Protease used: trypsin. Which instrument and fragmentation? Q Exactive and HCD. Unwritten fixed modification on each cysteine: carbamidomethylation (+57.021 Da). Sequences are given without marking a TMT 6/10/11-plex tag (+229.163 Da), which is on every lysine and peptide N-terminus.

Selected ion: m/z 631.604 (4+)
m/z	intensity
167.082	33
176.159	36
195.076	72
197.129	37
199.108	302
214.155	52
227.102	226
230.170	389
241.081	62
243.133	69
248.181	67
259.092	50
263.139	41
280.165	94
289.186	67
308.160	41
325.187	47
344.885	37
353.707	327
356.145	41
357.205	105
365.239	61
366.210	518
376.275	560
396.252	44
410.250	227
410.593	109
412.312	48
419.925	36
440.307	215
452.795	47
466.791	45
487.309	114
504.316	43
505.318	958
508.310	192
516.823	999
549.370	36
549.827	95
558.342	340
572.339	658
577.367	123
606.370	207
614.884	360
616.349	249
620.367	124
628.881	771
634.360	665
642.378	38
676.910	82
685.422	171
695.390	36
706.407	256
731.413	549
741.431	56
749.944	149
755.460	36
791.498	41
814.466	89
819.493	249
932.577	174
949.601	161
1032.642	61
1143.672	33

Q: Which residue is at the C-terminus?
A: Residue: lysine (K).

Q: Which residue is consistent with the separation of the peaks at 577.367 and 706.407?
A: Between the peaks lies a gap of 129.040, matching glutamate (E), for which the residue mass is 129.043.

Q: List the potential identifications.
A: {"PLHELIM(+15.99)QLLEETPEEK": 0.90}

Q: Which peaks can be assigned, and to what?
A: 199.108 int TP | 227.102 int PE | 230.170 whole tag | 241.081 int EE-H2O | 243.133 int EL | 259.092 int EE | 289.186 b3^2 | 353.707 b4^2 | 356.145 int PEE | 357.205 y4-H2O^2 | 366.210 y4^2 | 376.275 y1 | 410.250 b5^2 | 412.312 a2 | 440.307 b2 | 466.791 b6^2 | 487.309 y2-H2O | 505.318 y2 | 549.370 a3 | 577.367 b3 | 616.349 y3-H2O | 634.360 y3 | 706.407 b4 | 731.413 y4 | 791.498 a5 | 819.493 b5 | 932.577 b6 | 1143.672 b8-CH4SO